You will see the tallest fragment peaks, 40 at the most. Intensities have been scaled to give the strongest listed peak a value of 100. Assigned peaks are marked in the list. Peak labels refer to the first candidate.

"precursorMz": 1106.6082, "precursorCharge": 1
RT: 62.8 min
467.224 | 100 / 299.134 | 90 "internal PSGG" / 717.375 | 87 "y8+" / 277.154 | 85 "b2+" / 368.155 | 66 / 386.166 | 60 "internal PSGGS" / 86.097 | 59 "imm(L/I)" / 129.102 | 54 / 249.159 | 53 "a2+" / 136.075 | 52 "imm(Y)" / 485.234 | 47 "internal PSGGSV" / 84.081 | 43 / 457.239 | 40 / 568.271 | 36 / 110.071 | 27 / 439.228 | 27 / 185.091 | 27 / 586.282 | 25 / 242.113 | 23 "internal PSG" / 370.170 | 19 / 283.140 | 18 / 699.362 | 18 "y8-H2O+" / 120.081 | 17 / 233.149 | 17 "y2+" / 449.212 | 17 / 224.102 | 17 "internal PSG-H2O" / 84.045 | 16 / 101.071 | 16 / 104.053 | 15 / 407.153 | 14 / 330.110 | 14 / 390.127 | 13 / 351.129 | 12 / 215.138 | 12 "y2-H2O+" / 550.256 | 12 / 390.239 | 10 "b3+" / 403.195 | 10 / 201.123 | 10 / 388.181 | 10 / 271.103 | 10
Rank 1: YLLPSGGSVTL (highly likely)
Precursor mass error: -0.9 ppm | Intensity explained: 48% | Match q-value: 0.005 | Organism: Homo sapiens | Neutral mass: 1105.601 Da | Order not fixed by the main ion series: Y1-L2, P4-V9, T10-L11

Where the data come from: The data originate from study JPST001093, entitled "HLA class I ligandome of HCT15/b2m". The biological material was derived from Homo sapiens. Digestion: none; peptides measured without protease treatment. Tandem mass spectra were obtained on Q Exactive.